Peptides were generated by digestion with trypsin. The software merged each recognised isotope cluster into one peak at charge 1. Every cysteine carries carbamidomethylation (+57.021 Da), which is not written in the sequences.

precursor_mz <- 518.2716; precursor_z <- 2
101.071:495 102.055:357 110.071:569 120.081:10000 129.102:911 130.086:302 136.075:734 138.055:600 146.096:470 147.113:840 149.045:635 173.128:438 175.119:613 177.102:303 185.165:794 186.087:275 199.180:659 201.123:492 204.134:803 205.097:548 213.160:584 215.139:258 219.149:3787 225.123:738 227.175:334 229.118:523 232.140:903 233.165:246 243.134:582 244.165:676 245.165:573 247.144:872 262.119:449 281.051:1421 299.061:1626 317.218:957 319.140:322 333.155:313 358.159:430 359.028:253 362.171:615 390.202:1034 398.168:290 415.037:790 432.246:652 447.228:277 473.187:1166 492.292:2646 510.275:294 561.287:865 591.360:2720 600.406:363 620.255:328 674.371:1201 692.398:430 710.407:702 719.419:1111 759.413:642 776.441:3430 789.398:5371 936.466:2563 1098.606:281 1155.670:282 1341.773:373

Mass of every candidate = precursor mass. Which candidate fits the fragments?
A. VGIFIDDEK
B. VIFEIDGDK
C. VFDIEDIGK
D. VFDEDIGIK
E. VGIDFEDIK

Option: C; peptide: VFDIEDIGK. How many b and y ions does each candidate match? 2 for A, 3 for B, 10 for C, 7 for D and 2 for E.

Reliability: very strong, 99%
Fragment ions: 147.113 -> y1 | 204.134 -> y2 | 317.218 -> y3 | 432.246 -> y4 | 561.287 -> y5 | 674.371 -> y6 | 789.398 -> y7 | 936.466 -> y8 | 247.144 -> b2 | 362.171 -> b3 | 129.102 -> y1-18 | 130.086 -> y1-17 | 219.149 -> a2 | 201.123 -> internal-DI-28 | 215.139 -> internal-IE-28 | 225.123 -> internal-IE-18 | 229.118 -> internal-DI | 243.134 -> internal-IE | 358.159 -> internal-DIE | 473.187 -> internal-DIED | 102.055 -> imm. E | 120.081 -> imm. F